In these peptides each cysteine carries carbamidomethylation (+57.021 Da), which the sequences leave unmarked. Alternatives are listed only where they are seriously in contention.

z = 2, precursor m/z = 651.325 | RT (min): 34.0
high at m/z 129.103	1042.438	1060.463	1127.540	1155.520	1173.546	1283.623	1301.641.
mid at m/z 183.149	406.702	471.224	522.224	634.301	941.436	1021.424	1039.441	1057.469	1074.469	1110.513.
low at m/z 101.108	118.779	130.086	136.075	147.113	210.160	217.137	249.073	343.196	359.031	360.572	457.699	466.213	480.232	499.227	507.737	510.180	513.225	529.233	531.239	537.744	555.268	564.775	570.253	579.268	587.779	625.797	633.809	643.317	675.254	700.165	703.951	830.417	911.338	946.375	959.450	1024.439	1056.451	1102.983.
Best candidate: KVDEIYQQIK with a calcium ion in place of two protons (+37.947 Da); the site is not settled (90%)
Protein: ABC transporter substrate-binding protein PnrA-like domain-containing protein (HMPREF9195_00118, A0AA87THL6) | Residues: 339-348 | Precursor neutral mass: 1300.635 Da
Peak assignments: 147.113: y1 +K | 959.450: y7 | 480.232: y7^2 | 1074.469: y8 +D | 537.744: y8^2 | 1173.546: y9 +V | 343.196: b3 +KVD | 510.180: b4 +E(+37.95) | 457.699: b7^2 +IYQ | 1042.438: b8 +Q | 1155.520: b9 +I | 129.103: y1-H2O | 130.086: y1-NH3 | 941.436: y7-H2O | 471.224: y7-H2O^2 | 1056.451: y8-H2O | 1057.469: y8-NH3 | 529.233: y8-NH3^2 | 210.160: b2-H2O | 1024.439: b8-H2O | 513.225: b8-NH3^2 | 101.108: a1 | 1127.540: a9 | 1301.641: precursor | 136.075: immonium Y

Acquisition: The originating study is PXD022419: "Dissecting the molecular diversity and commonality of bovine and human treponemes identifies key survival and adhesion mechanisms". Recorded for this sample: material: cell pellet. Enzyme: trypsin. The data come from Q Exactive.